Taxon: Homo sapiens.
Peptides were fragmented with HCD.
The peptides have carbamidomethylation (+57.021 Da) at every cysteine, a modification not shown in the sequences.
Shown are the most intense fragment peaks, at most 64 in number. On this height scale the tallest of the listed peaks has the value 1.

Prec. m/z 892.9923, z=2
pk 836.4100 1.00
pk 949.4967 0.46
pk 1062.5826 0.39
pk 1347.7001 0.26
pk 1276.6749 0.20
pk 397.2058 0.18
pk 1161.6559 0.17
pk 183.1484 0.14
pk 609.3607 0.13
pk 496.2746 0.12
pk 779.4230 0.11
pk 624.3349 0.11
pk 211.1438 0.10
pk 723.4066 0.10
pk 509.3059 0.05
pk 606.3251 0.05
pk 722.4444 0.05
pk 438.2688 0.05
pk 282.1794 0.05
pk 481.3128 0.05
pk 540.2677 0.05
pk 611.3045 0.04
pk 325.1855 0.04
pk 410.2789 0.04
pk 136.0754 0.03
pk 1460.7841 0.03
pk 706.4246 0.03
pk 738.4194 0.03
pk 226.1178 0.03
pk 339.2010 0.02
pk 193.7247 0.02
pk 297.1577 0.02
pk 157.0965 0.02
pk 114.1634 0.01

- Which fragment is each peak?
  {"y4": 540.2677, "y5 +A": 611.3045, "y8 +PGA": 836.4100, "y9 +L": 949.4967, "y10 +I": 1062.5826, "y11 +V": 1161.6559, "y12 +D": 1276.6749, "y13 +A": 1347.7001, "y14 +I": 1460.7841, "y15(2+) +P": 779.4230, "b2 +VG": 157.0965, "b4 +AP": 325.1855, "b5 +I": 438.2688, "b6 +A": 509.3059, "b7 +D": 624.3349, "b8 +V": 723.4066, "b7-H2O": 606.3251, "a6": 481.3128, "internal PI-CO": 183.1484, "internal PI": 211.1438, "internal GAP": 226.1178, "internal API": 282.1794, "internal GAPI": 339.2010, "internal PIAD": 397.2058, "internal PIADV": 496.2746, "internal PIADVI": 609.3607, "Y immonium": 136.0754}

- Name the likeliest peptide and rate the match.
  VGAPIADVILPGAAYTEK
P(correct): 0.99

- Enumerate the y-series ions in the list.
  y4, y5, y8, y9, y10, y11, y12, y13, y14 and y15.

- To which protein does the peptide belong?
  NADH-ubiquinone oxidoreductase 75 kDa subunit, mitochondrial (NDUFS1, P28331), residues 575 to 592.